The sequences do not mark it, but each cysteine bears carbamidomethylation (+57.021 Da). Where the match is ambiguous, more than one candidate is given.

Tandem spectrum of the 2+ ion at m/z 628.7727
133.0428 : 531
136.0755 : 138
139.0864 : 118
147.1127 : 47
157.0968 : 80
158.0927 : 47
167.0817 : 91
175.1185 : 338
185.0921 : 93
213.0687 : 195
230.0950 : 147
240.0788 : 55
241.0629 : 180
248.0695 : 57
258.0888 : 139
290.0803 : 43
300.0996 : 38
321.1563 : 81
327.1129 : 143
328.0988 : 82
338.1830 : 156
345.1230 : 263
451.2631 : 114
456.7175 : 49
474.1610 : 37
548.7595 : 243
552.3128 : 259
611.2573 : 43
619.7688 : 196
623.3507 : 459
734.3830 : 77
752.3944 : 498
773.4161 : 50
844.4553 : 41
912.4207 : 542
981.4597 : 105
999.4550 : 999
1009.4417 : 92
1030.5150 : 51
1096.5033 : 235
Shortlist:
1. CPSCEATLYR, 99%
PTMs: only the fixed ones | Molecular formula: C51H81N15O18S2 | Theoretical neutral mass: 1255.5325 Da | Error: -1.3 ppm | Cleavages seen: 9 of 9 | Protein's organism: Cupriavidus metallidurans
Ion assignments: 133.0428 a1, 136.0755 immonium Y, 157.0968 internal PS-CO, 158.0927 y1-NH3, 167.0817 internal PS-H2O, 175.1185 y1, 185.0921 internal PS, 230.0950 a2, 240.0788 b2-H2O, 248.0695 internal SC, 258.0888 b2, 290.0803 internal CE, 321.1563 y2-NH3, 327.1129 b3-H2O, 338.1830 y2, 345.1230 b3, 451.2631 y3, 456.7175 y7++, 474.1610 internal PSCE, 548.7595 y9++, 552.3128 y4, 619.7688 prec-H2O++, 623.3507 y5, 734.3830 y6-H2O, 752.3944 y6, 912.4207 y7, 981.4597 y8-H2O, 999.4550 y8, 1096.5033 y9

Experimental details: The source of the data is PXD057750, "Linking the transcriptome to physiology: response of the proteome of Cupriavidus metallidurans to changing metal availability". The sample is from Cupriavidus metallidurans CH34. The sample: medium: Tris-buffered mineral salt medium with sodium gluconate. Digestion was done with trypsin. Fragmentation: HCD; instrument: Orbitrap Exploris 480.